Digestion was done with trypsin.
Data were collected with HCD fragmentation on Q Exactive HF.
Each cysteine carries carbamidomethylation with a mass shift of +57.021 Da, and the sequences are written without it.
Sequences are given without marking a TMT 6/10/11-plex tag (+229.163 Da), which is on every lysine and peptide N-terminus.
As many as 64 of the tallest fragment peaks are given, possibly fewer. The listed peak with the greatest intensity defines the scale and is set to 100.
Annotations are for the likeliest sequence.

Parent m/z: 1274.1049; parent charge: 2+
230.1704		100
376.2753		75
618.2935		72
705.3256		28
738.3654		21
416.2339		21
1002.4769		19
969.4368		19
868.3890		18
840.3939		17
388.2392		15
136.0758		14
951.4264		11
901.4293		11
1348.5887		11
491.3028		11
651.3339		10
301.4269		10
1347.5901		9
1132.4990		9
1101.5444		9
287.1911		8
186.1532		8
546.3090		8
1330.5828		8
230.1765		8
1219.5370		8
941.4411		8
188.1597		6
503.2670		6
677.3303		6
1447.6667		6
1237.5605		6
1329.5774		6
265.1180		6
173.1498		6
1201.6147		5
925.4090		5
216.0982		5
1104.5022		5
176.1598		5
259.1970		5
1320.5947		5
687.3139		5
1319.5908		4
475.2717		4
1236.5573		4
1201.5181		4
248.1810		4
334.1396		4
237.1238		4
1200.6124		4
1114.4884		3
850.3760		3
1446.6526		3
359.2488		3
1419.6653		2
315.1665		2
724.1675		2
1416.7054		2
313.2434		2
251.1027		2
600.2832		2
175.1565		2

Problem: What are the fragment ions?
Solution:
tag ion	230.1704
y_1	376.2753
b_4	618.2935
b_5	705.3256
y_4	738.3654
b_2	416.2339
y_6	1002.4769
b_7	969.4368
b_6	868.3890
a_6	840.3939
a_2	388.2392
imm. Y	136.0758
b_7-H2O	951.4264
y_5	901.4293
b_10 iso1	1348.5887
y_2	491.3028
y_3	651.3339
b_10	1347.5901
b_8	1132.4990
y_7	1101.5444
b_1	287.1911
b_10-H2O iso1	1330.5828
b_9	1219.5370
a_7	941.4411
b_3	503.2670
a_5	677.3303
b_11 iso1	1447.6667
b_10-H2O	1329.5774
internal YT	265.1180
y_8 iso1	1201.6147
internal SQ	216.0982
a_8	1104.5022
a_1	259.1970
a_10 iso1	1320.5947
b_5-H2O	687.3139
a_10	1319.5908
a_3	475.2717
b_9-H2O	1201.5181
internal YT-CO	237.1238
y_8	1200.6124
b_8-H2O	1114.4884
b_6-H2O	850.3760
b_11	1446.6526
y_1-NH3	359.2488
internal SQV	315.1665
internal SY	251.1027
b_4-H2O	600.2832

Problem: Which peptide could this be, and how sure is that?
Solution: GESDSYTYSQVVTYSCDK
Chance of being right: 99%

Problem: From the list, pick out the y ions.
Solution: y1, y2, y3, y4, y5, y6, y7 and y8.

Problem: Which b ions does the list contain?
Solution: b1, b2, b3, b4, b5, b6, b7, b8, b9, b10 and b11.

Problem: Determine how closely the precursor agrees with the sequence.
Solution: The calculated m/z is 1274.1017, so the error is +2.5 ppm.